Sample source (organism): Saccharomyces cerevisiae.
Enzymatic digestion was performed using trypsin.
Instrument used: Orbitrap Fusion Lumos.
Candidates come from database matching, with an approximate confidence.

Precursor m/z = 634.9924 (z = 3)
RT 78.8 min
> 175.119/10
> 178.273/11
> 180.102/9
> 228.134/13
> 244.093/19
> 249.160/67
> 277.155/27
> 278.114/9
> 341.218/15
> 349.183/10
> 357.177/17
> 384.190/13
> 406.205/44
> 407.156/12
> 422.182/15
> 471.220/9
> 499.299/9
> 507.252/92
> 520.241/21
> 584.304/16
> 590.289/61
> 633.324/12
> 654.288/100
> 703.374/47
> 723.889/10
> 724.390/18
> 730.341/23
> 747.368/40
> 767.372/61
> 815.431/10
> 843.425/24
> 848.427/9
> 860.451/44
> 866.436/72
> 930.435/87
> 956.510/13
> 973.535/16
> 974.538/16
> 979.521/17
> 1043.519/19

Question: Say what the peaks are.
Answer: 175.119: y1, 349.183: y3, 406.205: y4, 507.252: y5, 654.288: y6, 767.372: y7, 384.190: y7²⁺, 930.435: y8, 1043.519: y9, 277.155: b2, 520.241: b4, 633.324: b5, 747.368: b6, 860.451: b7, 973.535: b8, 590.289: y6-CH4SO, 703.374: y7-CH4SO, 866.436: y8-CH4SO, 979.521: y9-CH4SO, 730.341: b6-NH3, 843.425: b7-NH3, 956.510: b8-NH3, 249.160: a2, 228.134: internal LN, 244.093: internal NE, 278.114: internal YN, 341.218: internal LNL, 357.177: internal NEL, 407.156: internal YNE, 471.220: internal NELN, 974.538: b8 13C

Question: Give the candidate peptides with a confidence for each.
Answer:
* IYNELNLLYIM[Oxidation]TGSSR (firm, 99%)

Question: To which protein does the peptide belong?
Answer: Cell division control protein 7 (CDC7, P06243), residues 87 to 102.

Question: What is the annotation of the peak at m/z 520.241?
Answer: The identity of the m/z 520.241 peak is b4: the first 4 residues (IYNE), charge 1+.